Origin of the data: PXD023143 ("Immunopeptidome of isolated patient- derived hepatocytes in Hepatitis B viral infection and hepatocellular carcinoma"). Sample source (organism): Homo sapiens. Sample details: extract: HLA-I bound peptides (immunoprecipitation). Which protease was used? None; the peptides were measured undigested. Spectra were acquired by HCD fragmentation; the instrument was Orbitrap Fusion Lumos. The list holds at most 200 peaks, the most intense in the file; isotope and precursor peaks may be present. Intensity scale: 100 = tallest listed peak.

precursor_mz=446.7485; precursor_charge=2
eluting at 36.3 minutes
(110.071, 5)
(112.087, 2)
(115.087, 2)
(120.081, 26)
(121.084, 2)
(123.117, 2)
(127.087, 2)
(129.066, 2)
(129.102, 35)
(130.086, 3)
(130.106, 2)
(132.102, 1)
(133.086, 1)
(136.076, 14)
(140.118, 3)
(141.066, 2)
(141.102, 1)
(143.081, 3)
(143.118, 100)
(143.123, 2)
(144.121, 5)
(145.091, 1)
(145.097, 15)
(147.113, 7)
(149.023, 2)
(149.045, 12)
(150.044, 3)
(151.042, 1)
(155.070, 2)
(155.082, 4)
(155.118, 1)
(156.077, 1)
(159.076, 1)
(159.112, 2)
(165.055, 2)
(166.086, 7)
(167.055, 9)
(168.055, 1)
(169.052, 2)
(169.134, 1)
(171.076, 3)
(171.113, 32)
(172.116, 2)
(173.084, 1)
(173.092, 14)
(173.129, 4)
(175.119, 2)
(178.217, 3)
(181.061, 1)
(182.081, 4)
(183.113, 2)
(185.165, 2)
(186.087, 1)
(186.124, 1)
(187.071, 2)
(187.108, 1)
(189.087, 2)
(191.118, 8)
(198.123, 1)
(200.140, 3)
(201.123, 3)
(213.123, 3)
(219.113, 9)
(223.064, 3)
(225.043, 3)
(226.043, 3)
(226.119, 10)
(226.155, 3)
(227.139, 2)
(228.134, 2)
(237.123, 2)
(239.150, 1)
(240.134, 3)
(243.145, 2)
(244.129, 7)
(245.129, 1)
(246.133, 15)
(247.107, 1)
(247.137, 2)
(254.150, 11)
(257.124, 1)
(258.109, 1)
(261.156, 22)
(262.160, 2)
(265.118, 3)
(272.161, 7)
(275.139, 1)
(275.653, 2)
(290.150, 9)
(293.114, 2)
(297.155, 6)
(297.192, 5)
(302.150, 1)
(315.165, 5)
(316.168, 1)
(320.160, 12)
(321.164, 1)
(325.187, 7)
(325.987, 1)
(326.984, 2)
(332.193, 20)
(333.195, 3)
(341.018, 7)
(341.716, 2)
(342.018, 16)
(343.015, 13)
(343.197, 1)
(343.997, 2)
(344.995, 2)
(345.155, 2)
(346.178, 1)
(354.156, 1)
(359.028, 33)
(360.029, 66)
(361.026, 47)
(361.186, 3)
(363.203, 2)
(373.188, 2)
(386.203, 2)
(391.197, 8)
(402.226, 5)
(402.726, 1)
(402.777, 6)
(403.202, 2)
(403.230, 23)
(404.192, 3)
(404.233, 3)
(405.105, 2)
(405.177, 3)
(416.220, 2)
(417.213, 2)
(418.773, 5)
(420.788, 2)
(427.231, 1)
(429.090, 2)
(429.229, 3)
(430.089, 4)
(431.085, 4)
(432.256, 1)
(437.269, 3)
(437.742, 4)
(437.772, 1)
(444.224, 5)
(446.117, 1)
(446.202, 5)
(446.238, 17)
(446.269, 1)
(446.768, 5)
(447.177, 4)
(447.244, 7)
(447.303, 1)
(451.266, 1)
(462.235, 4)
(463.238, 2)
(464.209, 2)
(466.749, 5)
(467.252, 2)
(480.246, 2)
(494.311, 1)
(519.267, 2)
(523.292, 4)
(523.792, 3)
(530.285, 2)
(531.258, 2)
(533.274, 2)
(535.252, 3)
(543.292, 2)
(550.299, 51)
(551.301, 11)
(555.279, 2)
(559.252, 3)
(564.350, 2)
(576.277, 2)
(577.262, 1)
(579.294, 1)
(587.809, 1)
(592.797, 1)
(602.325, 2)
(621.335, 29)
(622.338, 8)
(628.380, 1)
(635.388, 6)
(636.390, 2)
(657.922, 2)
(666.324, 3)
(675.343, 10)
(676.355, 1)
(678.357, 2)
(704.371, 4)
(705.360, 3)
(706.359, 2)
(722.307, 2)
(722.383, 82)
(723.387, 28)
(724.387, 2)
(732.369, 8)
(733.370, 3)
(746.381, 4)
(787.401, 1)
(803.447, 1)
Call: AVTAFAANK, very high, 99%
Molecular formula: C40H65N11O12
Calculated monoisotopic mass: 891.4814 Da
Error: +1.2 ppm
Explained intensity: 54%
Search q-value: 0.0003
From protein: Aldehyde oxidase (AOX1, Q06278)
Organism: Homo sapiens
Observed mass: 891.482 Da
Stretches of unproven order: A1-V2
Annotated peaks:
115.087 internal AA-CO
120.081 imm(F)
121.084 imm(F) 13C
129.102 y1-H2O+
130.086 y1-NH3+
130.106 y1-H2O+ 13C
143.081 internal AA
143.118 a2+
144.121 a2+ 13C
145.097 internal TA-CO
147.113 y1+
155.082 internal TA-H2O
171.113 b2+
172.116 b2+ 13C
173.092 internal TA
173.129 internal VT-CO
183.113 internal VT-H2O
186.087 internal AN
191.118 internal AF-CO
201.123 internal VT
219.113 internal AF
243.145 y2-H2O+
244.129 y2-NH3+
254.150 b3-H2O+
257.124 internal AAN
261.156 y2+
262.160 y2+ 13C
272.161 b3+
275.653 y5++
290.150 internal AFA
302.150 internal TAF-H2O
315.165 y3-NH3+
316.168 y3-NH3+ 13C
320.160 internal TAF
321.164 internal TAF 13C
325.187 b4-H2O+
332.193 y3+
333.195 y3+ 13C
343.197 b4+
361.186 internal AFAA
386.203 y4-NH3+
391.197 internal TAFA
402.226 y8-H2O++
402.726 y8-H2O++ 13C
403.230 y4+
404.192 internal FAAN
404.233 y4+ 13C
437.742 p-H2O++
533.274 y5-NH3+
543.292 b6-H2O+
550.299 y5+
551.301 y5+ 13C
621.335 y6+
622.338 y6+ 13C
704.371 y7-H2O+
705.360 y7-NH3+
706.359 y7-NH3+ 13C
722.383 y7+
723.387 y7+ 13C
724.387 y7+ 13C2
746.381 b8+
803.447 y8-H2O+